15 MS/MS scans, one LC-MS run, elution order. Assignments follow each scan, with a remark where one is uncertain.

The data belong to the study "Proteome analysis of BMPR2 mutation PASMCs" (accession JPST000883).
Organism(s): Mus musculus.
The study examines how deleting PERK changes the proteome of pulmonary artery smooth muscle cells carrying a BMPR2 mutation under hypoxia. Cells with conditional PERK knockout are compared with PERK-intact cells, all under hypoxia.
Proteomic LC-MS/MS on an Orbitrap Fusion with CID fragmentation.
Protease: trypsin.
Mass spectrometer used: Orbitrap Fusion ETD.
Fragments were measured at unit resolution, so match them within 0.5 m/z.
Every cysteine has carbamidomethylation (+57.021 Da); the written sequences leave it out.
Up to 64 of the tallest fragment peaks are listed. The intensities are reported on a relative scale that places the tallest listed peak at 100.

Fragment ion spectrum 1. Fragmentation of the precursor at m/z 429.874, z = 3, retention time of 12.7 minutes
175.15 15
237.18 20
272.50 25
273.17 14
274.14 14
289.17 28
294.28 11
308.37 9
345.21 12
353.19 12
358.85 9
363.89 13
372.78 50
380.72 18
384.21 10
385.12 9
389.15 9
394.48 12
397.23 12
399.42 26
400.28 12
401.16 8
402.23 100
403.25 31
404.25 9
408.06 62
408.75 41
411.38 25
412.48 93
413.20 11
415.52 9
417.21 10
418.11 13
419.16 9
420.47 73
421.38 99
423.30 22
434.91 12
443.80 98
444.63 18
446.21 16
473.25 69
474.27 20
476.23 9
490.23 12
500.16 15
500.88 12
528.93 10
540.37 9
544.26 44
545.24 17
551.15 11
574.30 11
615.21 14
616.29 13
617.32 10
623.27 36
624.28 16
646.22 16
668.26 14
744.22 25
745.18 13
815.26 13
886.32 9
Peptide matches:
#1 YHQDAEAAINR - 99%
Observed mass: 1286.600 Da | Cleavage: one end was not made by the enzyme
Fragment matches: 175.15 y1; 289.17 y2; 308.37 b5²⁺; 372.78 y7²⁺ or b6²⁺; 384.21 y3-H2O; 402.23 y3; 403.25 y3 13C; 408.06 b7²⁺; 443.80 b8²⁺; 473.25 y4; 474.27 y4 13C; 500.16 b9²⁺; 544.26 y5; 545.24 y5 13C; 615.21 b5; 744.22 b6; 745.18 b6 13C; 815.26 b7; 886.32 b8

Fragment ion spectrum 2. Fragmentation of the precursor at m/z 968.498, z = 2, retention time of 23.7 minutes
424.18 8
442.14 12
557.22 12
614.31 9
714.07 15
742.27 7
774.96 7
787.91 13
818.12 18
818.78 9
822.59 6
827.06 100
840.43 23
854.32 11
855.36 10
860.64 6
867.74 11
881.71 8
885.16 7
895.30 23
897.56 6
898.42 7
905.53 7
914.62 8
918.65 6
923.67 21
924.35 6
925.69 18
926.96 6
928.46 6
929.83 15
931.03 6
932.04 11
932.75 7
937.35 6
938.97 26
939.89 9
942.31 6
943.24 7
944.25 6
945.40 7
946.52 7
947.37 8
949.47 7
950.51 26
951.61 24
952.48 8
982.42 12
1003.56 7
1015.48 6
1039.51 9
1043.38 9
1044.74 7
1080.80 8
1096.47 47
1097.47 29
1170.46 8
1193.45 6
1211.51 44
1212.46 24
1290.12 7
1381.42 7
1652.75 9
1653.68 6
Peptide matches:
#1 AIVPESKN[+0.9840]GGSPALNNNPR - 99%
Observed mass: 1934.981 Da
Fragment matches: 614.31 y5; 714.07 y14²⁺; 827.06 y16²⁺; 840.43 b8; 895.30 y8; 897.56 b9; 937.35 b10-NH3; 982.42 y9; 1039.51 y10; 1096.47 y11; 1097.47 y11 13C; 1193.45 y12-H2O; 1211.51 y12; 1212.46 y12 13C; 1652.75 y16; 1653.68 y16 13C

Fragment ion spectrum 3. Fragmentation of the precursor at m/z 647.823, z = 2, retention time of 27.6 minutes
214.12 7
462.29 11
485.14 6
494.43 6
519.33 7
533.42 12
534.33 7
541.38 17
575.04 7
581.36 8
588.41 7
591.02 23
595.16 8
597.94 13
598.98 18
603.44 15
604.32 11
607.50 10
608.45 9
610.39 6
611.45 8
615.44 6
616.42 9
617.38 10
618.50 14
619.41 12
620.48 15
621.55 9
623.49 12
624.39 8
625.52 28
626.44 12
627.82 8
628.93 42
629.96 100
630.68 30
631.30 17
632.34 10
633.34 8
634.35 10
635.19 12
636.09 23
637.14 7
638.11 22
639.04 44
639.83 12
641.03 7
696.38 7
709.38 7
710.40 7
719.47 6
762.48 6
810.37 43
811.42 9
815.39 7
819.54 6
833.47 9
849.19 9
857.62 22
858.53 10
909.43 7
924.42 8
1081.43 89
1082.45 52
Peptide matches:
#1 NVN[+0.9840]GVNYASVTR - 99%
Observed mass: 1293.631 Da
Fragment matches: 214.12 b2; 462.29 y4; 485.14 b5; 533.42 y5; 541.38 y10²⁺; 581.36 b6-H2O; 591.02 y11²⁺; 639.04 prec-H2O²⁺; 696.38 y6; 762.48 b7; 810.37 y7; 811.42 y7 13C; 815.39 b8-H2O; 833.47 b8; 909.43 y8; 1081.43 y10; 1082.45 y10 13C

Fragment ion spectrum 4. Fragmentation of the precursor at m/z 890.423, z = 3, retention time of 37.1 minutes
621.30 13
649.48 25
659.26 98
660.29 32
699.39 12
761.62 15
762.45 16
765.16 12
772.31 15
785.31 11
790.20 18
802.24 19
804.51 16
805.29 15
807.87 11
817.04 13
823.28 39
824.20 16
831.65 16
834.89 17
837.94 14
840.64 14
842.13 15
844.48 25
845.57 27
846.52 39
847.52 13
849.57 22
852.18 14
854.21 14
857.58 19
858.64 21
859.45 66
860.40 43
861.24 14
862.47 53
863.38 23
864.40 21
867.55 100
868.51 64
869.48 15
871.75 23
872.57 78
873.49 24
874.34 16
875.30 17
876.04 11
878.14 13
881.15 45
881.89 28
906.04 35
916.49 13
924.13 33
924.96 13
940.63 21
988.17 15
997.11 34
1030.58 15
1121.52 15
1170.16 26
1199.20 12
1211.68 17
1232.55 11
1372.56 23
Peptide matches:
#1 GDTGPP[+15.9949]GPQGPP[+15.9949]GPQGPNGLSIP[+15.9949]GEQGR - 35%
Observed mass: 2668.247 Da
Fragment matches: 649.48 y13²⁺; 659.26 y6; 660.29 y6 13C; 772.31 y7; 823.28 b9; 824.20 b9 13C; 849.57 b19²⁺; 859.45 y8; 860.40 y8 13C; 906.04 b20²⁺; 924.13 y19²⁺; 988.17 y20²⁺; 997.11 b22-H2O²⁺; 1121.52 y23²⁺; 1170.16 y24²⁺; 1372.56 b15

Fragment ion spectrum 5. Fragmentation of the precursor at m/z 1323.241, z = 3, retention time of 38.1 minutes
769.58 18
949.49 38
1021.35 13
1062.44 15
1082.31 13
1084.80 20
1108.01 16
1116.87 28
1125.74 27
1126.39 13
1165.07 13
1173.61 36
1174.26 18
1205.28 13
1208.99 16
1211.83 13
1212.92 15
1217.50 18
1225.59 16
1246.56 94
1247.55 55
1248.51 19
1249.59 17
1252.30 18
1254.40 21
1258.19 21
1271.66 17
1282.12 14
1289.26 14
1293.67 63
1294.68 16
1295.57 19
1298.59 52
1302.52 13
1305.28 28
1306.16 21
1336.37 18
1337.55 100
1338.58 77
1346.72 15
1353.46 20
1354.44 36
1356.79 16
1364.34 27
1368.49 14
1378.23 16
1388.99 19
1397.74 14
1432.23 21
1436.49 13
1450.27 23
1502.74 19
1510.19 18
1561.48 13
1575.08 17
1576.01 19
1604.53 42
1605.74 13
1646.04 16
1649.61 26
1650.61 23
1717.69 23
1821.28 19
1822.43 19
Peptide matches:
#1 SQNTNMSDSGCRDPVGDSQNVLENDPSINSQTQDTR via the M+1 peak - 65%
#2 SQN[+0.9840]TNMSDSGCRDPVGDSQNVLENDPSINSQTQDTR - 5%
#3 SQNTN[+0.9840]MSDSGCRDPVGDSQNVLENDPSINSQTQDTR - 5%
A deamidated peptide is hard to tell from a heavier isotope of the unmodified one.
Observed mass: 3966.701 Da (M+1 peak)
Fragment matches under the best match: 949.49 y8; 1062.44 y9; 1125.74 b21²⁺; 1208.99 y22²⁺; 1246.56 y11; 1247.55 y11 13C; 1436.49 b13-NH3; 1604.53 y14; 1646.04 y30²⁺; 1649.61 b15; 1650.61 b15 13C; 1717.69 y15

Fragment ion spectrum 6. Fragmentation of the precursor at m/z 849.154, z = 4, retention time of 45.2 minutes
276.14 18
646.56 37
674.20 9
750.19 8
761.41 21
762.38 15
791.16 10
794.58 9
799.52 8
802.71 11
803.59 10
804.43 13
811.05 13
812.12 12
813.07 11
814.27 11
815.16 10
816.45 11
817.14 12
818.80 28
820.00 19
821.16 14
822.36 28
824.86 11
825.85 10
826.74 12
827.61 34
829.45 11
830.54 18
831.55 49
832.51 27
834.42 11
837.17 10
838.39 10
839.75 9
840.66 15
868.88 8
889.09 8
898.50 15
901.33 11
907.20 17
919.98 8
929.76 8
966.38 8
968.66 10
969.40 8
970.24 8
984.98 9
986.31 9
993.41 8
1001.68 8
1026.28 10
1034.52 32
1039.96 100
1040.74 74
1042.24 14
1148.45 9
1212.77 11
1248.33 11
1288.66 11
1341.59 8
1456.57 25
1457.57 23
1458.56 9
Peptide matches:
#1 QRWTYYQAEDDPGREQTGLEAHSLGLDTR via the M+1 peak - 90%
Observed mass: 3392.587 Da (M+1 peak)
Fragment matches: 276.14 y2; 646.56 y18³⁺; 761.41 y7; 898.50 y8; 1001.68 b26³⁺; 1039.96 b27³⁺; 1148.45 y21²⁺ or b19²⁺; 1212.77 b20²⁺; 1248.33 y23²⁺ or b21²⁺; 1341.59 b10; 1456.57 b11; 1457.57 b11 13C

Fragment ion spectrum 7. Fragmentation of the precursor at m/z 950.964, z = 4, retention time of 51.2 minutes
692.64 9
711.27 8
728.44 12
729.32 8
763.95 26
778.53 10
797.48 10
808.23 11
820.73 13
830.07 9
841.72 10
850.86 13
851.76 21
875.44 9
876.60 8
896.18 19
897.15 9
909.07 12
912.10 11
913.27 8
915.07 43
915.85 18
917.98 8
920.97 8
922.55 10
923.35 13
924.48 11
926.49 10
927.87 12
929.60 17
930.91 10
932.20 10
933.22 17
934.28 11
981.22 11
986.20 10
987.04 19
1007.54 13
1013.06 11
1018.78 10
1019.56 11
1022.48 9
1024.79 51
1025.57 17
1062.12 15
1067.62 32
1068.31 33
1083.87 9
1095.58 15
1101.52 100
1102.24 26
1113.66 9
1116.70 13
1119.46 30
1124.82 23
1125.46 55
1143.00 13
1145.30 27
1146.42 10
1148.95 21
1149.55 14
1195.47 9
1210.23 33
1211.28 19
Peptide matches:
#1 LGDAAATENNTGPEAVGPSRPLPEAPHGAVDSGMLWSK via the M+1 peak - 80%
Observed mass: 3799.827 Da (M+1 peak)
Fragment matches: 915.07 y27³⁺; 923.35 y8; 1022.48 y9; 1024.79 y19²⁺ or y30³⁺; 1068.31 y20²⁺; 1101.52 y32³⁺; 1116.70 y21²⁺; 1145.30 y22²⁺

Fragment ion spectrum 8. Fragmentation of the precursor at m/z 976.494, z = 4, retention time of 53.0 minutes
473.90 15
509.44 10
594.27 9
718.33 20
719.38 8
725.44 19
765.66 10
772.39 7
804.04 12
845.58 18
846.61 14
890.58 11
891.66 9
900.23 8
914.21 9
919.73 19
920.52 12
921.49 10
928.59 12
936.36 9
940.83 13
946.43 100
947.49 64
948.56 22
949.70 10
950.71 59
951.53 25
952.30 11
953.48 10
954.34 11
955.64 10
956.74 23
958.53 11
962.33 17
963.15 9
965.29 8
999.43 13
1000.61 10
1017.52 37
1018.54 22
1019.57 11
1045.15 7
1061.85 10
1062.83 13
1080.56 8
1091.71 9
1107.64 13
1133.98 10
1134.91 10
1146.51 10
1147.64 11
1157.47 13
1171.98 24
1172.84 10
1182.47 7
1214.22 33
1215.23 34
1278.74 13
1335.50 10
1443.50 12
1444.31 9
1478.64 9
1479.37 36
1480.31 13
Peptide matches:
#1 RVEIQVPKPAEAPN[+0.9840]CPLPSQTLENSEAPMSQLQSR - 50%
#2 RVEIQVPKPAEAPNCPLPSQ[+0.9840]TLENSEAPMSQLQSR - 15%
#3 RVEIQ[+0.9840]VPKPAEAPNCPLPSQTLENSEAPMSQLQSR - 10%
The fragments leave the site open.
Observed mass: 3901.947 Da
Fragment matches under the best match: 473.90 y8²⁺; 509.44 y9²⁺; 718.33 y6; 719.38 y6 13C; 725.44 b6; 772.39 b21³⁺; 946.43 y8; 947.49 y8 13C; 950.71 b8 or b17²⁺; 999.43 b18²⁺ or y9-H2O; 1017.52 y9; 1018.54 y9 13C; 1146.51 y10; 1157.47 b21²⁺; 1214.22 b22²⁺; 1278.74 b23²⁺; 1479.37 b27²⁺

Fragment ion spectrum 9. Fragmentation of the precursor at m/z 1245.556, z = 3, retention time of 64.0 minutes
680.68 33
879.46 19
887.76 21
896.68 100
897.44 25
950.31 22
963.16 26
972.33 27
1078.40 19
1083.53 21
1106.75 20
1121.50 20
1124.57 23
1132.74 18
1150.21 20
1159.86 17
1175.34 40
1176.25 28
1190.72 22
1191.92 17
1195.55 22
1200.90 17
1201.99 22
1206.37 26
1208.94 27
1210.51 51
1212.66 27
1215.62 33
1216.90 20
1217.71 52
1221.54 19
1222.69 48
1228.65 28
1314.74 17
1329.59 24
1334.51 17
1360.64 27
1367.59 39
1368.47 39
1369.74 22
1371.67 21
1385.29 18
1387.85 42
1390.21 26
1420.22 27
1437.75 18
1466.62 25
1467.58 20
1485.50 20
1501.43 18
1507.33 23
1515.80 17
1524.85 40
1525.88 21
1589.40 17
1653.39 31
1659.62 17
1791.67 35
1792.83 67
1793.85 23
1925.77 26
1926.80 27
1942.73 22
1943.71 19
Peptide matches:
#1 QSVDGKAPLATGEDDDDEVPDLVENFDEASKNEAN via the M+1 peak - 30%
#2 Q[+0.9840]SVDGKAPLATGEDDDDEVPDLVENFDEASKNEAN - 30%
Observed mass: 3733.646 Da (M+1 peak)
Fragment matches under the best match: 879.46 b9-NH3; 896.68 b9 or y16²⁺; 963.16 b19-H2O²⁺; 972.33 b19²⁺; 1078.40 b21²⁺; 1083.53 y30³⁺; 1124.57 y10; 1175.34 b23-H2O²⁺; 1221.54 y11-NH3; 1367.59 y12; 1368.47 y12 13C; 1369.74 b14; 1466.62 y13; 1467.58 y13 13C; 1501.43 b28²⁺; 1515.80 y28-H2O²⁺; 1524.85 y28²⁺; 1791.67 y16; 1942.73 b19; 1943.71 b19 13C

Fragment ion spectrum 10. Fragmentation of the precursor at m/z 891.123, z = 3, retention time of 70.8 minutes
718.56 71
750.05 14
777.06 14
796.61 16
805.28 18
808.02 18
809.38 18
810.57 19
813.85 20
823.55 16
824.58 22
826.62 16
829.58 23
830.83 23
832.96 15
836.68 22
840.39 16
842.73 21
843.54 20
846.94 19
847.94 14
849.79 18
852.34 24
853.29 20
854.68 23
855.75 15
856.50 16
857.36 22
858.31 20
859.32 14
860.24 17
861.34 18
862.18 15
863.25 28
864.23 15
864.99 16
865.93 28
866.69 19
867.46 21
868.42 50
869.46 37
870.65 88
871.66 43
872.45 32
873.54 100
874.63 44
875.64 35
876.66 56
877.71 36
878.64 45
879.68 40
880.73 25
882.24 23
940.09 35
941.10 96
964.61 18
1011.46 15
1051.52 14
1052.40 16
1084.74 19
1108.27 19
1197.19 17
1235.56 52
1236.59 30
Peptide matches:
#1 ALSAILDIEHGDPKENVLGSAFDMK via the M+1 peak - 60%
Observed mass: 2670.347 Da (M+1 peak)
Fragment matches: 718.56 y13²⁺; 852.34 b16²⁺; 868.42 y8; 1051.52 y19²⁺; 1108.27 y20²⁺; 1197.19 b23²⁺; 1235.56 b12; 1236.59 b12 13C

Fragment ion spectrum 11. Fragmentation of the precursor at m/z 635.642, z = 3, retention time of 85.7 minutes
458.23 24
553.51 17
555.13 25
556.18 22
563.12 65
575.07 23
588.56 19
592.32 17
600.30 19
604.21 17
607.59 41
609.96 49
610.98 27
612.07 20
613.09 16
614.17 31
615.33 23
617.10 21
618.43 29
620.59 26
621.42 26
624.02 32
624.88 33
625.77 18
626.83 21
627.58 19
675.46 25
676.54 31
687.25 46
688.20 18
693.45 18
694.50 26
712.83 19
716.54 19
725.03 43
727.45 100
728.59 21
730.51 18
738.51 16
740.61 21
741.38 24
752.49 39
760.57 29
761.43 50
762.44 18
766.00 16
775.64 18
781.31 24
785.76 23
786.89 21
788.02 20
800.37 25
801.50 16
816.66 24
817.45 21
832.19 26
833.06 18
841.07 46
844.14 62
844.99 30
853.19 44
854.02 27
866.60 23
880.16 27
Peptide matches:
#1 LSPEEMLDTQWELWK - 55%
Observed mass: 1903.904 Da
Fragment matches: 458.23 b8²⁺; 553.51 y8²⁺; 609.96 y9²⁺; 675.46 y10²⁺; 687.25 b6; 688.20 b6 13C; 730.51 b12²⁺; 761.43 y5; 762.44 y5 13C; 800.37 b7; 801.50 b7 13C; 853.19 y13²⁺; 880.16 b14²⁺

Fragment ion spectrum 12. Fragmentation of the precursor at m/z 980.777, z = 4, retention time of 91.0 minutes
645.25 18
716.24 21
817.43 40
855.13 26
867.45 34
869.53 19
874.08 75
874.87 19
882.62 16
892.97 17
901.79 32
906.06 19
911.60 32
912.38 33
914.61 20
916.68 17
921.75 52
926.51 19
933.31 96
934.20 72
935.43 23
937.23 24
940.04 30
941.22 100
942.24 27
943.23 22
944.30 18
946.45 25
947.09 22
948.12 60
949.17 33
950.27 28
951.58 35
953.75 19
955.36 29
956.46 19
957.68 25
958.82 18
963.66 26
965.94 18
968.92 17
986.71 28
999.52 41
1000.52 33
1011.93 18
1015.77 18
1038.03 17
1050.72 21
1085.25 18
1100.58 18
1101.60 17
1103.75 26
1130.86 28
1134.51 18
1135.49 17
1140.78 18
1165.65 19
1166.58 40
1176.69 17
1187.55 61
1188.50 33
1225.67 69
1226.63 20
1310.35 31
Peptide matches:
#1 AGPHKEIYPYVIQELRPTLNELGISTPEELGLDKV via the M+1 peak - 45%
#2 AGPHKEIYPYVIQELRPTLN[+0.9840]ELGISTPEELGLDKV - 15%
#3 AGPHKEIYPYVIQELR[+0.9840]PTLNELGISTPEELGLDKV - 10%
#4 AGPHKEIYPYVIQ[+0.9840]ELRPTLNELGISTPEELGLDKV - 5%
Observed mass: 3919.079 Da (M+1 peak)
Fragment matches under the best match: 817.43 b21³⁺; 874.08 b23³⁺; 911.60 b24³⁺; 948.12 b16²⁺; 999.52 y9; 1000.52 y9 13C; 1100.58 y10; 1103.75 b19²⁺; 1187.55 y11; 1188.50 y11 13C; 1310.35 b23²⁺

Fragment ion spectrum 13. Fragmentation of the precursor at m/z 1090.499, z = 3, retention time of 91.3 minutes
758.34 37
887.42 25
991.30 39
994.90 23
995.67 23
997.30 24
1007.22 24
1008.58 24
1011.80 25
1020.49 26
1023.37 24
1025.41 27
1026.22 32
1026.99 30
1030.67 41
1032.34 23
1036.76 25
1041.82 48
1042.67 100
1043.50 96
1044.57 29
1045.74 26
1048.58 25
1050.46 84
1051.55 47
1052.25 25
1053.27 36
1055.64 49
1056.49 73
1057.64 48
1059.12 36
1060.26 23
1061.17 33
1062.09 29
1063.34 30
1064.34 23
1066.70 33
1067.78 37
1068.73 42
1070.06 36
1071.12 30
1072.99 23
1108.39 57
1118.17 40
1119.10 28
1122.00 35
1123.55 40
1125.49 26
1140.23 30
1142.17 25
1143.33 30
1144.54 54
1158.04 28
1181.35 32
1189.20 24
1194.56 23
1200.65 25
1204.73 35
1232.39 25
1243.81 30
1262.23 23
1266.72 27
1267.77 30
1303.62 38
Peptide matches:
#1 SGTIFDNFLITN[+0.9840]DEAYAEEFGNETWGVTK - 40%
Observed mass: 3268.475 Da
Fragment matches: 991.30 y9; 995.67 b9; 1066.70 b19²⁺; 1140.23 b20²⁺; 1194.56 y21²⁺; 1267.77 y11

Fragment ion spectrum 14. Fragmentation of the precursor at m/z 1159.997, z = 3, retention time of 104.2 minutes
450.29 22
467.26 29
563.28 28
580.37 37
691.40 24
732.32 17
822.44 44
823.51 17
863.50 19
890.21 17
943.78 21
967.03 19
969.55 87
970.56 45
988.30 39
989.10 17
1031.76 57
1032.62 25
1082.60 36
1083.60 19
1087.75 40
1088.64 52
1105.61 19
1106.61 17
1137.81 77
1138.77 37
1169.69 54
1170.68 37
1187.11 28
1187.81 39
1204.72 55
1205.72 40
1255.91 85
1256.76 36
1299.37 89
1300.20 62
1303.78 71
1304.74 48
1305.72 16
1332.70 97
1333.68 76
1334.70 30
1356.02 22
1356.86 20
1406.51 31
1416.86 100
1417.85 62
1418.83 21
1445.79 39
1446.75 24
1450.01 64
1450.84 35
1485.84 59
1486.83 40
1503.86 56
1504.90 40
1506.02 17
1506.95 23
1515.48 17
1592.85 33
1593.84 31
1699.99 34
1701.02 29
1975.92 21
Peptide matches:
#1 [+210.1984]-GAQLSTLSHVVLSPVWFIYSLFMKLFQR - 70%
Observed mass: 3476.969 Da
Fragment matches: 450.29 y3 or b3-NH3; 467.26 b3; 563.28 y4; 580.37 b4; 691.40 y5; 822.44 y6; 823.51 y6 13C; 863.50 b7-H2O; 890.21 y13²⁺; 943.78 b16²⁺; 969.55 y7; 970.56 y7 13C; 988.30 y15²⁺; 1031.76 y16²⁺; 1082.60 y8; 1083.60 y8 13C; 1105.61 b9; 1106.61 b9 13C; 1137.81 y18²⁺; 1169.69 y9; 1170.68 y9 13C; 1187.11 y19²⁺; 1204.72 b10; 1205.72 b10 13C; 1255.91 y20²⁺; 1299.37 y21²⁺; 1303.78 b11; 1304.74 b11 13C; 1332.70 y10; 1333.68 y10 13C; 1356.02 y22²⁺; 1406.51 y23²⁺; 1416.86 b12; 1417.85 b12 13C; 1445.79 y11; 1446.75 y11 13C; 1450.01 y24²⁺; 1485.84 b13-H2O; 1486.83 b13-H2O 13C; 1503.86 b13; 1504.90 b13 13C; 1592.85 y12; 1593.84 y12 13C; 1699.99 b15; 1701.02 b15 13C

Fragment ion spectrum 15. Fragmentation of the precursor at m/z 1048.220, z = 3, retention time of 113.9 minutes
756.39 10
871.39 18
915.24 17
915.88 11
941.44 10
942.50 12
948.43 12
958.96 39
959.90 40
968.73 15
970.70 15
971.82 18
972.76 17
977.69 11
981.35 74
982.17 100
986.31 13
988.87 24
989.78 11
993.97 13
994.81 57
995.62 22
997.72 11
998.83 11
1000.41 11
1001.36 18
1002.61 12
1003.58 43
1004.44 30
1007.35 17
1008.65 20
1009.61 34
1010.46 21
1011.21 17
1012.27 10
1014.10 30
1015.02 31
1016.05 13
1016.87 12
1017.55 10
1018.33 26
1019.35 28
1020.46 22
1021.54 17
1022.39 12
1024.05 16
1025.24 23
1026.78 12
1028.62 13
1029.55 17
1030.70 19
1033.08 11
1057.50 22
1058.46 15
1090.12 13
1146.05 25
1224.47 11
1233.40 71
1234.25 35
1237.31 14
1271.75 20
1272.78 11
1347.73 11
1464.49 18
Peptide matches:
#1 TISFDIPPQEVLTKDSVTISVDGVVYYR via the M+1 peak - 70%
Observed mass: 3141.638 Da (M+1 peak)
Fragment matches: 756.39 y6; 871.39 y7 or b8; 1057.50 y9; 1058.46 y9 13C; 1233.40 y22²⁺; 1271.75 y11 or b24²⁺; 1464.49 y26²⁺